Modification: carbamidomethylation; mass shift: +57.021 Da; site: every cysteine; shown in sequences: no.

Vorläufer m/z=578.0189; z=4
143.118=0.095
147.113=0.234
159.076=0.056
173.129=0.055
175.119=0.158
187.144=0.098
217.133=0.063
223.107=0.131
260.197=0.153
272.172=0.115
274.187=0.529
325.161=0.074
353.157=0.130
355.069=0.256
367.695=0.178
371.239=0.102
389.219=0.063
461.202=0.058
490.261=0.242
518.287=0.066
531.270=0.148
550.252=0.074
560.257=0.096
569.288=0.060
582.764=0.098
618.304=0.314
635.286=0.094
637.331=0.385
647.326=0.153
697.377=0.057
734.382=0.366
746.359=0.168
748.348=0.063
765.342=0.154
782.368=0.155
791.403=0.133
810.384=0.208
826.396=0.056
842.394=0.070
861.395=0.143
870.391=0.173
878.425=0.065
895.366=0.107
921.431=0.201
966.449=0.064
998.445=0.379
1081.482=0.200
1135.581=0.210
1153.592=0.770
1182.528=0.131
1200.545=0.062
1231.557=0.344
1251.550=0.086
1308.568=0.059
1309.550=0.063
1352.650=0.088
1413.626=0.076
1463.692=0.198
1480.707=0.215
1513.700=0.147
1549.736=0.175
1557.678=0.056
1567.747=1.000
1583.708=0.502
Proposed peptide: CERHTSVQTTSSGSGPFTDVR - 0.99
Chemical formula: C93H149N31O36S
Theoretical neutral mass: 2308.0502 Da
Matched intensity: 31%
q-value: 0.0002
Taxon: Homo sapiens
Precursor neutral mass: 2308.046 Da
Residues the ladder does not order: C1-V7, S11-S14
Assigned peaks: 175.119: y1; 274.187: y2; 367.695: y6^2+; 389.219: y3; 461.202: int. PFTD; 490.261: y4; 550.252: b9^2+; 635.286: b11-H2O^2+; 637.331: y5; 734.382: y6; 791.403: y7; 842.394: a7; 870.391: b7; 998.445: b8; 1081.482: b9-H2O; 1182.528: b10-H2O; 1200.545: b10; 1413.626: b13-H2O; 1557.678: b15-H2O

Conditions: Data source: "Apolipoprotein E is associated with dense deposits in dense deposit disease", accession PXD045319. The sample derives from Homo sapiens. Conditions of this sample: material: laser-microdissected glomeruli (FFPE kidney biopsy); clinical group: C3 glomerulonephritis. Digest: trypsin.